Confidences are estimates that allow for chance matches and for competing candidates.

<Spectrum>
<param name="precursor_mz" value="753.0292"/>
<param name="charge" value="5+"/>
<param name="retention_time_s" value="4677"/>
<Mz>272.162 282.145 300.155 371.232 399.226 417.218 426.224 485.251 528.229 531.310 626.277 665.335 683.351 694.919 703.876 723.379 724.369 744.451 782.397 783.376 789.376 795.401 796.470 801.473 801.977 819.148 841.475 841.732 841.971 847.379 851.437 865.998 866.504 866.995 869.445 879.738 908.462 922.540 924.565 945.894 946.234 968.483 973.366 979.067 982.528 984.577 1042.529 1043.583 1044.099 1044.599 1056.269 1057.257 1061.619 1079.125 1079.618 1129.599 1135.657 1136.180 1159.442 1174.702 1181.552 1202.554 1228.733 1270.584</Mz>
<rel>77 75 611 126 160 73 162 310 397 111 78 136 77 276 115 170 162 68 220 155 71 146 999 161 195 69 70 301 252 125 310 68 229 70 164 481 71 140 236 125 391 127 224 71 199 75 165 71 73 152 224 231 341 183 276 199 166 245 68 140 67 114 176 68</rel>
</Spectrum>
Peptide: EGLVPVSEDPVAIK[Carbamidomethyl]IAELLENVTLIHKPVSLQPR
Estimated confidence: tentative
Competing matches: EGLVPVSED[Carbamidomethyl]PVAIKIAELLENVTLIHKPVSLQPR [speculative]; EGLVPVSE[Carbamidomethyl]DPVAIKIAELLENVTLIHKPVSLQPR [speculative]
Localization is not certain.
Explained peaks, assuming the first:
m/z 796.470: y7
m/z 924.565: y8
m/z 1061.619: y9
m/z 531.310: y9²⁺
m/z 1174.702: y10
m/z 694.919: y12²⁺
m/z 744.451: y13²⁺
m/z 801.473: y14²⁺
m/z 865.998: y15²⁺
m/z 922.540: y16²⁺
m/z 979.067: y17²⁺
m/z 1079.125: y19²⁺
m/z 1135.657: y20²⁺
m/z 819.148: y21³⁺
m/z 945.894: y25³⁺
m/z 1056.269: y28³⁺
m/z 300.155: b3
m/z 399.226: b4
m/z 1044.599: y9-NH3
m/z 282.145: b3-H2O
m/z 272.162: a3
m/z 528.229: int PVSED
m/z 801.977: y14²⁺ M+1
m/z 946.234: y25³⁺ M+1
m/z 1079.618: y19²⁺ M+1

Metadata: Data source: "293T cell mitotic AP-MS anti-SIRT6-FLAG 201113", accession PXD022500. The specimen is from Homo sapiens. Recorded for this sample: strain: HEK293T; material: cells; treatment: paclitaxel (mitotic arrest); time: mitosis; medium: DMEM with 10% fetal bovine serum; extract: anti-FLAG immunoprecipitation, in-gel digest. The sample was digested using trypsin. Fragmentation by HCD; spectra measured on Q Exactive HF.